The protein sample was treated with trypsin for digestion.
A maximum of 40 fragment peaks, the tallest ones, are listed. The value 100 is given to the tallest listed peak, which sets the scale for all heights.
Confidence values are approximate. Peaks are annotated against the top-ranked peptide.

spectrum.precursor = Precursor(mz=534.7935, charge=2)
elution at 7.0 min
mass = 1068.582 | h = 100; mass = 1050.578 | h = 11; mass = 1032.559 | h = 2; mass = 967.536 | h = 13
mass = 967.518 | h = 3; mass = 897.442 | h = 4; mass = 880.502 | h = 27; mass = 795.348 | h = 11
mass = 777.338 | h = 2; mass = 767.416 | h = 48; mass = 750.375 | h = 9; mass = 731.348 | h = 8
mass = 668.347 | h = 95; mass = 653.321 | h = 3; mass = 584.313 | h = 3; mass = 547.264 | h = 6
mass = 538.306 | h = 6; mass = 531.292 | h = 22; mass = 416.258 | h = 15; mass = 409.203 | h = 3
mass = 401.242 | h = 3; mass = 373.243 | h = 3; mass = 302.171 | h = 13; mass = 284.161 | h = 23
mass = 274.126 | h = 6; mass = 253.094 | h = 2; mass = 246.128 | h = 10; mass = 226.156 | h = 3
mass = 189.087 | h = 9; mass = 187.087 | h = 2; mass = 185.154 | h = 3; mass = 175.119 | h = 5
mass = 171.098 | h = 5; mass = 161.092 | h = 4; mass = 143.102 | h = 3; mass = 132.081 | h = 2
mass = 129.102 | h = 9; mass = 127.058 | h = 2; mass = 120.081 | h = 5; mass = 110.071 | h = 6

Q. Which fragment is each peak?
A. 175.119: y1 +R, 416.258: y4 +GLA, 531.292: y5 +D, 668.347: y6 +H, 767.416: y7 +V, 880.502: y8 +L, 967.536: y9 +S, 189.087: b2 +TS, 302.171: b3 +L, 401.242: b4 +V, 538.306: b5 +H, 653.321: b6 +D, 284.161: b3-H2O, 161.092: a2, 373.243: a4, 1068.582: prec, 253.094: internal HD, 110.071: immonium H

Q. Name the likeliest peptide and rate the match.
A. {"TSLVHDGLAR": 0.99}

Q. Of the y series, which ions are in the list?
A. y1, y4, y5, y6, y7, y8 and y9.